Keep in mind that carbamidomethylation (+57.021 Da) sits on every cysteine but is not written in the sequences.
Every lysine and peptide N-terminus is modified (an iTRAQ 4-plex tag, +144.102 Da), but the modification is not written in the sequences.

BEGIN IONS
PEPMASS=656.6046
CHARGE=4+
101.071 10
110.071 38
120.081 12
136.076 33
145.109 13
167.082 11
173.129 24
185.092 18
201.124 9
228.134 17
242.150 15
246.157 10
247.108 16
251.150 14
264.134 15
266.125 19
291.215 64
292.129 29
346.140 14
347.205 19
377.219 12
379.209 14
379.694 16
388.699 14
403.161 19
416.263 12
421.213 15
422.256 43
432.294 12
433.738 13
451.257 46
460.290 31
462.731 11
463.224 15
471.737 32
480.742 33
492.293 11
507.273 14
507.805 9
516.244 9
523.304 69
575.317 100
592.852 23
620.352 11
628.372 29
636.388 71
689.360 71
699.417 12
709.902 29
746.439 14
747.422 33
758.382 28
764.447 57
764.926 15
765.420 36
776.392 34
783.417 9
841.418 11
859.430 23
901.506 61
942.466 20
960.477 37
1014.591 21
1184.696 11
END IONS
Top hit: TTLDNSTTVQYAGLLHQLTMK - 99%
Mods: only the fixed ones | Monoisotopic mass: 2622.3931 Da | Precursor mass error: -1.4 ppm | Backbone bonds with an ion: 16 of 20 | Protein: Dynein light chain roadblock-type 2 (Dynlrb2, Q9DAJ5) | Residues: 32-52 | Precursor neutral mass: 2622.389 Da
Fragment annotation:
* 101.07 = imm Q
* 110.07 = imm H
* 136.08 = imm Y
* 145.11 = whole tag
* 173.13 = TV-CO internal
* 201.12 = TV internal
* 228.13 = VQ internal
* 242.15 = QL internal
* 246.16 = b1
* 251.15 = LH internal
* 264.13 = QY-CO internal
* 266.13 = HQ internal
* 291.22 = y1
* 292.13 = QY internal
* 347.21 = b2
* 379.21 = LHQ internal
* 422.26 = y2
* 432.29 = a3
* 451.26 = y6^2
* 460.29 = b3
* 492.29 = LLHQ internal
* 523.30 = y3
* 575.32 = b4
* 592.85 = y9^2
* 628.37 = y10^2
* 636.39 = y4
* 689.36 = b5
* 709.90 = y11^2
* 746.44 = y5-H2O
* 747.42 = y5-NH3
* 758.38 = b6-H2O
* 764.45 = y5
* 764.93 = y12-H2O^2
* 765.42 = y12-NH3^2
* 776.39 = b6
* 859.43 = b7-H2O
* 901.51 = y6
* 960.48 = b8-H2O
* 1014.59 = y7
* 1184.70 = y9

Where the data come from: The sample under study is from Mus musculus. The sample: material: sperm; itraq mix: Cmtm4 knockout and wild type. Enzyme used for proteolysis: trypsin. Measurements were performed with Q Exactive as the instrument.